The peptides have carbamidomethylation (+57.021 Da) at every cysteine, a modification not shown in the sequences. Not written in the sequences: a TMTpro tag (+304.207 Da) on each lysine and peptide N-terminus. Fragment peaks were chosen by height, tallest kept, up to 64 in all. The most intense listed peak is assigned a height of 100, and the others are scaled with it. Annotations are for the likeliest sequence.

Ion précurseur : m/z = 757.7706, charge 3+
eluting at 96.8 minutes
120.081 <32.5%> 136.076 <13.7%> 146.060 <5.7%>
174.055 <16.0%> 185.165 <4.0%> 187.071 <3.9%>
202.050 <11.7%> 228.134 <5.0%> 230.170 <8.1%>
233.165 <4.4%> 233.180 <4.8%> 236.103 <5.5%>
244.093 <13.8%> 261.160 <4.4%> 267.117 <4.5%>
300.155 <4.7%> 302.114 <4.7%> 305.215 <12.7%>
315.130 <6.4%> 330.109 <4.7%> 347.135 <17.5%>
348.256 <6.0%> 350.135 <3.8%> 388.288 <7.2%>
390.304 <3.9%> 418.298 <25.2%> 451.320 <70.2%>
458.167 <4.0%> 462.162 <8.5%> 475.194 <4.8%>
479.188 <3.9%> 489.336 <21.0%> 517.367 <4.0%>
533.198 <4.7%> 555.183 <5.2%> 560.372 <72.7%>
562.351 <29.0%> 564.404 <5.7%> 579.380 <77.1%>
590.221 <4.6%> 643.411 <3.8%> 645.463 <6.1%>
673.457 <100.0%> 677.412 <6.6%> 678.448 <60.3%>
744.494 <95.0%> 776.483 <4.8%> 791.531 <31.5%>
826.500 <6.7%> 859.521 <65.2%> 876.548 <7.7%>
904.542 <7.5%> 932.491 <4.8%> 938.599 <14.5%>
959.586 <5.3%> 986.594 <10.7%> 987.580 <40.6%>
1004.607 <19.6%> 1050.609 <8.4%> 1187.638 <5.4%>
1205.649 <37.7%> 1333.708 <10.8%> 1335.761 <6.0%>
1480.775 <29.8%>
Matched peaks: 120.081 [immonium F], 187.071 [internal AD], 228.134 [internal VQ], 233.165 [internal FL-CO], 244.093 [internal DQ], 261.160 [internal FL], 300.155 [internal LAD], 305.215 [intact tag], 315.130 [internal ADQ], 347.135 [internal QW[Dioxidation]], 390.304 [a1+], 418.298 [b1+], 451.320 [y1+], 462.162 [internal DQW[Dioxidation]], 475.194 [internal QW[Dioxidation]Q], 489.336 [b2+], 533.198 [internal ADQW[Dioxidation]], 560.372 [b3+], 562.351 [y2-NH3+], 579.380 [y2+], 590.221 [internal DQW[Dioxidation]Q], 645.463 [a4+], 673.457 [b4+], 678.448 [y3+], 744.494 [b5+], 791.531 [y4+], 859.521 [b6+], 938.599 [y5+], 959.586 [a7+], 987.580 [b7+], 1187.638 [b8-H2O+], 1205.649 [b8+], 1333.708 [b9+], 1480.775 [b10+]
Peptide: LAALADQW[Dioxidation]QFLVQK, 0.90
Theoretical neutral mass: 2270.2920 Da | Mass error: -0.9 ppm | Share of listed intensity explained: 82% | Bond coverage: 13 of 13 | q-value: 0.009 | Stretches of unproven order: none

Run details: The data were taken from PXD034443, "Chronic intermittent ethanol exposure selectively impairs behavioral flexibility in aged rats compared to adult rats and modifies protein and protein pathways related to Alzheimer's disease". Organism of origin: Rattus norvegicus. Experimental condition: material: hippocampus; time: young adult (8 weeks old at start); tmt mix: ethanol gavage and water gavage rats; fraction: 20. Proteolytic enzyme: trypsin. These spectra were measured on Q Exactive HF.